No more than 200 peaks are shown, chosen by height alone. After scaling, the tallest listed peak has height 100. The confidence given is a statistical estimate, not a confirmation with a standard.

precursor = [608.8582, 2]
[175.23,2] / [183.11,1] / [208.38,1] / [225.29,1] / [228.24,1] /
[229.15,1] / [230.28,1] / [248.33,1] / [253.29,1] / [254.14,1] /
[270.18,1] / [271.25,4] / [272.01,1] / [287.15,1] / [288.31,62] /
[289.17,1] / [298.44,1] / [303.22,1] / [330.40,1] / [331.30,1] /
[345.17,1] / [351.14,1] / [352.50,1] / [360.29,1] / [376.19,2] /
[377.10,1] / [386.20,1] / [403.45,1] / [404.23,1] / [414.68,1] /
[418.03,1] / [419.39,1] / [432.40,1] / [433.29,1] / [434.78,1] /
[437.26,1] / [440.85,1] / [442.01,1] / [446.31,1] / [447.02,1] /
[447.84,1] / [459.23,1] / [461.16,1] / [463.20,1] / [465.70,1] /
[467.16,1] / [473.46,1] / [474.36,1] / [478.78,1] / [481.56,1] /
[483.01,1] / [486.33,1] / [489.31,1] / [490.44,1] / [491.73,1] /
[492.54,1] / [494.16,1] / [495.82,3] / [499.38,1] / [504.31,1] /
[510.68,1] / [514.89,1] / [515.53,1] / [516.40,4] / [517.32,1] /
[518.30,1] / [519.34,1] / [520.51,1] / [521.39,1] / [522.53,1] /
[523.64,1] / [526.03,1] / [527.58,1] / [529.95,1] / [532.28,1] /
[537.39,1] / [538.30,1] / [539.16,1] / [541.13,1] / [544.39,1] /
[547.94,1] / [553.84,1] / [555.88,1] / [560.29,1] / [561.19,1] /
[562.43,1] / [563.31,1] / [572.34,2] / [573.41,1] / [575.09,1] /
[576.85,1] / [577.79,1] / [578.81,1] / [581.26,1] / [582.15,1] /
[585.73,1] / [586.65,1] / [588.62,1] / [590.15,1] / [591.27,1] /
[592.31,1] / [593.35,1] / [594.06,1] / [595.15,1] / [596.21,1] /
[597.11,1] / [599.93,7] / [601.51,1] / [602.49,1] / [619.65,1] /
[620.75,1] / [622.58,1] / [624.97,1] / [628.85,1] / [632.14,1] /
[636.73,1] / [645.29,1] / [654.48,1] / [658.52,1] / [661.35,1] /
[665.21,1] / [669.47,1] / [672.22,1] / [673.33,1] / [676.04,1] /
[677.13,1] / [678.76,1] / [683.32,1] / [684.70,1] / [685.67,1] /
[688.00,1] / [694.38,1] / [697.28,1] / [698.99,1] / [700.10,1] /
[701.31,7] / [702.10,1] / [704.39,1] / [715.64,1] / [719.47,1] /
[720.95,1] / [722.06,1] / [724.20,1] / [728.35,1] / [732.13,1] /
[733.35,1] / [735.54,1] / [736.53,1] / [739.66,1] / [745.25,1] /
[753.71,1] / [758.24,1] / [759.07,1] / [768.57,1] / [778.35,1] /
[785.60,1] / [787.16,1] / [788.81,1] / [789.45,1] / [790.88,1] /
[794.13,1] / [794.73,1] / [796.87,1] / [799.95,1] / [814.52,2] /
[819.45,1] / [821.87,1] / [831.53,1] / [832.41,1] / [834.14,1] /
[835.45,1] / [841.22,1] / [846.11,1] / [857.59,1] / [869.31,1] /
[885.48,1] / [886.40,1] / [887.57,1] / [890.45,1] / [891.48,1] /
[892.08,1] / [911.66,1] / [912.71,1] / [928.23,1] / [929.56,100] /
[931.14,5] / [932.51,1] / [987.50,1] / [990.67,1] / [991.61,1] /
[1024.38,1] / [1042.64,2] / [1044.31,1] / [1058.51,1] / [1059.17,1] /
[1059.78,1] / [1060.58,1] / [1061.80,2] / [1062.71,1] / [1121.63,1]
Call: (+229.16)-TQLELDLR (confident, 99%)
Modified residues: a TMT 6/10/11-plex tag on the N-terminus
Chemical formula: C50[13C]4H94N13[15N]O17
Mass error: -0.6 ppm
Explained intensity: 66%
Bonds covered: 4 of 7
From protein: Structural maintenance of chromosomes protein (PAPYR_1950, A0ABQ8UV10)
Protein positions: 336-343
Species: Paratrimastix pyriformis
Measured neutral mass: 1215.702 Da
Peak labels:
  929.56 b6
  288.31 y2
  701.31 b4
  599.93 p-H2O++
  271.25 y2-NH3
  516.40 y4
  1042.64 b7
  814.52 b5
  175.23 y1
  517.32 y4 M+1

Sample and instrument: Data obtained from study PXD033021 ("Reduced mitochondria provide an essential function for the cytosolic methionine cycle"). The biological source of the sample is Paratrimastix pyriformis. Conditions of this sample: material: cells; tmt channels: differential centrifugation subcellular fractions (LOPIT). Proteolysis: trypsin. Data were collected with CID fragmentation on Orbitrap Fusion. Fragment m/z values are accurate only to about 0.5.